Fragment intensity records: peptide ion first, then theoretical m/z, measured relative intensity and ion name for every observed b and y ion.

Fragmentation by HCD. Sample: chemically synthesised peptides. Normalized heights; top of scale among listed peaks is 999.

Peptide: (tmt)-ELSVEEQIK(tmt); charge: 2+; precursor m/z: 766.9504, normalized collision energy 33
359.213=699 (b1)
376.276=999 (y1)
472.297=539 (b2)
489.360=200 (y2)
559.329=470 (b3)
617.418=390 (y3)
658.397=529 (b4)
746.461=410 (y4)
787.440=420 (b5)
875.504=649 (y5)
916.482=160 (b6)
974.572=330 (y6)
1044.541=569 (b7)
1061.604=559 (y7)
1157.625=500 (b8)
1174.688=490 (y8)

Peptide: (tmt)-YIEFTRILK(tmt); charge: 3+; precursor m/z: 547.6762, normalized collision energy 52
376.276=577 (y1)
393.234=999 (b1)
430.300=19 (y5++)
489.360=480 (y2)
503.834=19 (y6++)
506.318=538 (b2)
520.292=38 (b6++)
602.444=135 (y3)
635.360=768 (b3)
782.429=154 (b4)
883.476=77 (b5)

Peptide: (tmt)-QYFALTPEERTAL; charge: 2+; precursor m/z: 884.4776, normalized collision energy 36
132.102=40 (y1)
203.139=50 (y2)
358.229=999 (b1)
460.288=230 (y4)
521.292=460 (b2)
589.330=450 (y5)
668.361=460 (b3)
718.373=30 (y6)
732.888=70 (b10++)
739.398=509 (b4)
783.412=90 (b11++)
815.426=260 (y7)
818.930=50 (b12++)
852.482=440 (b5)
916.473=140 (y8)
953.529=330 (b6)
1029.557=80 (y9)
1100.595=150 (y10)
1179.625=50 (b8)
1247.663=150 (y11)
1308.667=20 (b9)
1410.726=140 (y12)

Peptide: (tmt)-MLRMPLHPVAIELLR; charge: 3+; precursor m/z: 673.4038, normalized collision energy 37
175.119=999 (y1)
288.203=70 (y2)
315.702=116 (b3++)
361.211=46 (b1)
401.287=163 (y3)
429.748=46 (b5++)
455.790=116 (y8++)
474.295=23 (b2)
486.290=93 (b6++)
524.319=70 (y9++)
530.330=93 (y4)
554.820=534 (b7++)
603.346=139 (b8++)
629.388=46 (y11++)
630.396=46 (b3)
643.414=116 (y5)
652.880=186 (b9++)
688.399=372 (b10++)
714.451=465 (y6)
744.941=163 (b11++)
809.462=372 (b12++)
813.519=209 (y7)
829.500=46 (y14++)
866.004=70 (b13++)
910.572=859 (y8)
922.546=70 (b14++)
971.573=139 (b6)
1047.631=70 (y9)
1108.632=139 (b7)
1257.768=46 (y11)

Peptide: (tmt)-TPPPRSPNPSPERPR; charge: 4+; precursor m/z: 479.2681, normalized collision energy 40
175.119=150 (y1)
214.640=130 (y3++)
272.172=200 (y2)
279.161=10 (y4++)
327.688=140 (y5++)
331.218=869 (b1)
371.204=30 (y6++)
389.742=140 (b5++)
419.730=180 (y7++)
428.271=120 (b2)
433.258=150 (b6++)
463.916=20 (y12+++)
476.752=60 (y8++)
481.785=20 (b7++)
496.267=90 (y13+++)
528.618=150 (y14+++)
538.806=999 (b8++)
548.300=10 (b13+++)
557.315=40 (y4)
568.794=100 (y10++)
580.651=10 (b14+++)
630.849=20 (b10++)
654.368=280 (y5)
695.371=70 (y12++)
741.400=50 (y6)
743.897=170 (y13++)
792.424=80 (y14++)
838.453=90 (y7)
1049.549=20 (y9)
1136.581=20 (y10)

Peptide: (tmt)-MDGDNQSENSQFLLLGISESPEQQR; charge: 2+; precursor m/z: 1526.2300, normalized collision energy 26
175.119=80 (y1)
431.236=150 (y3)
476.238=739 (b2)
648.286=699 (b4)
657.331=280 (y5)
744.363=420 (y6)
873.406=100 (y7)
890.388=150 (b6)
960.438=639 (y8)
1073.522=90 (y9)
1106.462=340 (b8)
1130.544=999 (y10)
1220.505=140 (b9)
1243.628=470 (y11)
1307.537=110 (b10)
1356.712=509 (y12)
1435.596=180 (b11)
1469.796=240 (y13)
1582.664=90 (b12)
1616.864=180 (y14)
1695.748=270 (b13)
1808.832=210 (b14)
1831.955=90 (y16)
1921.916=190 (b15)

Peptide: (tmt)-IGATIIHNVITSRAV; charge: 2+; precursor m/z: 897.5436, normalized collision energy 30
343.254=999 (b1)
400.276=220 (b2)
432.257=150 (y4)
471.313=350 (b3)
525.319=270 (b8++)
533.304=250 (y5)
572.361=420 (b4)
574.853=460 (b9++)
631.395=370 (b10++)
681.919=120 (b11++)
685.445=609 (b5)
726.420=330 (y14++)
745.457=160 (y7)
798.529=569 (b6)
803.486=869 (b13++)
839.004=500 (b14++)
859.500=270 (y8)
935.588=260 (b7)
996.559=569 (y9)
1109.643=440 (y10)
1222.727=230 (y11)
1323.774=190 (y12)
1451.833=809 (y14)

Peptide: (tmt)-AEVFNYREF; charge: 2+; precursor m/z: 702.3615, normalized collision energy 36
166.086=90 (y1)
295.129=30 (y2)
301.207=270 (b1)
430.250=659 (b2)
451.230=100 (y3)
529.318=839 (b3)
555.301=370 (b7++)
614.293=160 (y4)
619.822=120 (b8++)
676.387=679 (b4)
728.336=140 (y5)
790.430=999 (b5)
875.405=250 (y6)
953.493=320 (b6)
974.473=500 (y7)
1103.516=380 (y8)

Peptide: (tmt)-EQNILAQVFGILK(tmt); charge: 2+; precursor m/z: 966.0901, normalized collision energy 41
359.213=380 (b1)
376.276=480 (y1)
487.271=350 (b2)
489.360=390 (y2)
601.314=999 (b3)
602.444=80 (y3)
659.465=260 (y4)
714.398=659 (b4)
806.534=240 (y5)
827.482=490 (b5)
898.520=340 (b6)
905.602=100 (y6)
1026.578=330 (b7)
1033.661=60 (y7)
1104.698=90 (y8)
1125.646=110 (b8)
1217.782=50 (y9)
1272.715=40 (b9)
1329.736=60 (b10)
1442.820=10 (b11)

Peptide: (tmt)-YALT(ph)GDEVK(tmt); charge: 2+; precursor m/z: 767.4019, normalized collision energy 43
376.276=779 (y1)
393.234=999 (b1)
464.271=859 (b2)
475.344=310 (y2)
577.355=230 (b3)
604.387=360 (y3)
719.414=70 (y4)
776.435=150 (y5)

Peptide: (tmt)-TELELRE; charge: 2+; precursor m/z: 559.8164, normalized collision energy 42
148.060=70 (y1)
304.162=80 (y2)
331.218=140 (b1)
417.246=669 (y3)
460.260=619 (b2)
486.290=80 (b6++)
546.288=50 (y4)
573.345=539 (b3)
659.372=210 (y5)
702.387=999 (b4)
788.415=90 (y6)
815.471=160 (b5)

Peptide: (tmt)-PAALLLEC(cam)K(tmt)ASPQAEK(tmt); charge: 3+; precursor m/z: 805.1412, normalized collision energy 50
327.223=50 (b1)
376.276=509 (y1)
398.260=769 (b2)
469.297=999 (b3)
505.318=110 (y2)
576.355=130 (y3)
582.381=679 (b4)
695.465=370 (b5)
704.414=40 (y4)
801.467=160 (y5)
808.549=120 (b6)
888.499=50 (y6)
937.592=80 (b7)
959.536=20 (y7)
1097.623=20 (b8)